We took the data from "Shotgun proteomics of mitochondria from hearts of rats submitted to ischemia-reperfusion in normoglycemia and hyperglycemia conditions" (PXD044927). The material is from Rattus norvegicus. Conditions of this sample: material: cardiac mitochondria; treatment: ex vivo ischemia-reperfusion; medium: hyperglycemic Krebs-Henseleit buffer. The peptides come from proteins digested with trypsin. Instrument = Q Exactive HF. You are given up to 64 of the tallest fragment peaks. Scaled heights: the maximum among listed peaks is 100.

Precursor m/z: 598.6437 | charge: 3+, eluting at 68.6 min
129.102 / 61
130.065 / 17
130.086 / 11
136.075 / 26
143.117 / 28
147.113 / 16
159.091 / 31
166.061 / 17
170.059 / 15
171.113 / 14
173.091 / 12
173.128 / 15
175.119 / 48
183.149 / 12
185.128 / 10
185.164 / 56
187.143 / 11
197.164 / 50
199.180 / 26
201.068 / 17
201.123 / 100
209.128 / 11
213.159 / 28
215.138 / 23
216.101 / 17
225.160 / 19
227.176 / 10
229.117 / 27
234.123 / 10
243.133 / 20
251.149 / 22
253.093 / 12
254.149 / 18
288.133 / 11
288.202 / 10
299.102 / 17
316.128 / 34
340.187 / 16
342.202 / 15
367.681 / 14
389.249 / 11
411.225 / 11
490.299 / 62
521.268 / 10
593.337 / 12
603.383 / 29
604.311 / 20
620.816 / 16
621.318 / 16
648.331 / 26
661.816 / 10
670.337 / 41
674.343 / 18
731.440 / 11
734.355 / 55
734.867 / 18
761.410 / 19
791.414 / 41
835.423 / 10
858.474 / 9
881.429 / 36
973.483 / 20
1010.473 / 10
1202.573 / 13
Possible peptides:
- DLLLHDQC[Nethylmaleimide]QITTLR (99%)
PTMs: N-ethylmaleimide on C8
Formula: C77H128N22O25S
Share of listed intensity explained: 27%
Backbone bonds with an ion: 11 of 13
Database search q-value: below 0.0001
Protein match: NLR family member X1 (Nlrx1, Q5FVQ8)
Residues whose order the peaks leave open: D1-L2, D6-Q7
Fragment assignments: a2 = 201.123, y4 = 490.299, y1 = 175.119, y10^2 = 670.337, y5 = 603.383, b2 = 229.117, b3 = 342.202, y9 = 1202.573, y6 = 731.440, y3 = 389.249, y2 = 288.202, y10-NH3^2 = 661.816, b7 = 835.423